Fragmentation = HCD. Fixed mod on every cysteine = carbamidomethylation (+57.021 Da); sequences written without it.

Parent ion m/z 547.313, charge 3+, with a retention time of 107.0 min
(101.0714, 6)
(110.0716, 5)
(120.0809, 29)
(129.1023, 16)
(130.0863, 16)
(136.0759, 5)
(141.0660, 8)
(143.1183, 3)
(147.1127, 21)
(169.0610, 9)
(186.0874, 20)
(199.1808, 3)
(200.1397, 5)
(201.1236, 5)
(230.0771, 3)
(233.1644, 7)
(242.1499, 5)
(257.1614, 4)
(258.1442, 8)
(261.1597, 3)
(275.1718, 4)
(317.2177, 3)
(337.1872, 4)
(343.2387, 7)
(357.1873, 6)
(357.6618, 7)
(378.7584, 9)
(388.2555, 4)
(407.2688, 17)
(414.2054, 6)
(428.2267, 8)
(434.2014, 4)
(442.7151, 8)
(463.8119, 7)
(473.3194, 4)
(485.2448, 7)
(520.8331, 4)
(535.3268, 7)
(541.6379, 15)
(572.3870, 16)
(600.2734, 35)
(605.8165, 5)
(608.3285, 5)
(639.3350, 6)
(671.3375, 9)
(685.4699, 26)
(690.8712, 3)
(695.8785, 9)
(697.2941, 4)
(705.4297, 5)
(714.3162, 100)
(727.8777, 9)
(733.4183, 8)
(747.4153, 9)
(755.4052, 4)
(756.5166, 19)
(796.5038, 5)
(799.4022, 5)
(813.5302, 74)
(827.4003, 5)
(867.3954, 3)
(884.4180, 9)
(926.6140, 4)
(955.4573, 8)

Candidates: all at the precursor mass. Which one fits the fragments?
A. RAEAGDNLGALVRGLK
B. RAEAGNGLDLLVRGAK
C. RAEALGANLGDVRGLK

Answer: A (RAEAGDNLGALVRGLK).

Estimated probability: 99%
Fragment ions:
mz,ion
714.3162,b7
813.5302,y8
600.2734,b6
685.4699,y6
147.1127,y1
756.5166,y7
407.2688,y8++
572.3870,y5
130.0863,y1-NH3
129.1023,y1-H2O
541.6379,prec-NH3+++
747.4153,b15++
378.7584,y7++
884.4180,b9
442.7151,b9++
428.2267,b4
955.4573,b10
463.8119,y9++
485.2448,b5
357.6618,b7++
343.2387,y6++
414.2054,b8++
357.1873,b3
827.4003,b8
242.1499,internal LGA
799.4022,a8
796.5038,y8-NH3
697.2941,b7-NH3
520.8331,y10++
473.3194,y4
926.6140,y9
434.2014,b9-NH3++
317.2177,y3
690.8712,b14++
867.3954,b9-NH3
230.0771,internal DN